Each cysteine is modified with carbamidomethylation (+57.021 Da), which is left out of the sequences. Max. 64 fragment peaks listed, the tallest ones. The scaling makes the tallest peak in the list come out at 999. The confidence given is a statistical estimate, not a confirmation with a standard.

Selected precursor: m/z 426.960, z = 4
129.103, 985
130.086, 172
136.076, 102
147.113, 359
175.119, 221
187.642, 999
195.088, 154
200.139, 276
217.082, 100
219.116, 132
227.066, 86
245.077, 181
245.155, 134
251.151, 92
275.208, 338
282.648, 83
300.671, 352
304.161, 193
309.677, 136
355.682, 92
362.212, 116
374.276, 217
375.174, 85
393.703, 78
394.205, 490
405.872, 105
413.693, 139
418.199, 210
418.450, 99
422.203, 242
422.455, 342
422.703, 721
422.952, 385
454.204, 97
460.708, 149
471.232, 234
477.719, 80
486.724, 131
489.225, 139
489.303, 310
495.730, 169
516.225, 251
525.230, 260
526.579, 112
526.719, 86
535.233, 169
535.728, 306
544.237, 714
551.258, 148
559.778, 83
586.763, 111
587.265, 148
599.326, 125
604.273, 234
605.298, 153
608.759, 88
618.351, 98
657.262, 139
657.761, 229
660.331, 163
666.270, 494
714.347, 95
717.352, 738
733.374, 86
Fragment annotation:
147.113	y1 +K
275.208	y2 +K
374.276	y3 +V
187.642	y3 2+
489.303	y4 +D
245.155	y4 2+
618.351	y5 +E
309.677	y5 2+
733.374	y6 +D
489.225	y8 2+ +DE
471.232	b4
599.326	b5 +K
422.203	b7 2+ +ED
486.724	b8 2+ +E
544.237	b9 2+ +D
608.759	b10 2+ +E
666.270	b11 2+ +D
129.103	y1-H2O
130.086	y1-NH3
300.671	y5-H2O 2+
454.204	b4-NH3
355.682	b6-H2O 2+
413.693	b7-NH3 2+
477.719	b8-H2O 2+
535.233	b9-H2O 2+
535.728	b9-NH3 2+
657.262	b11-H2O 2+
657.761	b11-NH3 2+
422.455	parent-H2O 4+
422.703	parent-NH3 4+
217.082	internal ED-CO
227.066	internal ED-H2O
245.077	internal ED
422.952	parent-NH3 4+ 13C
Peptide call: QRGEKEDEDEDVKK
Conf.: almost certain, 99%
Modifications: none | Molecular formula: C68H113N21O30 | Matched intensity: 64% | Protein's organism: Homo sapiens | Observed mass: 1703.811 Da | Order taken from the database: Q1-E4

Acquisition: The specimen is from Homo sapiens. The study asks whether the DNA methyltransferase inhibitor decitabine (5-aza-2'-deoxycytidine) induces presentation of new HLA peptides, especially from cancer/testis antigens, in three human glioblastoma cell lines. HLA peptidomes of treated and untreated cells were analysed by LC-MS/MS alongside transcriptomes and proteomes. Recorded for this sample: material: glioblastoma cell line cells. Fragmentation = HCD.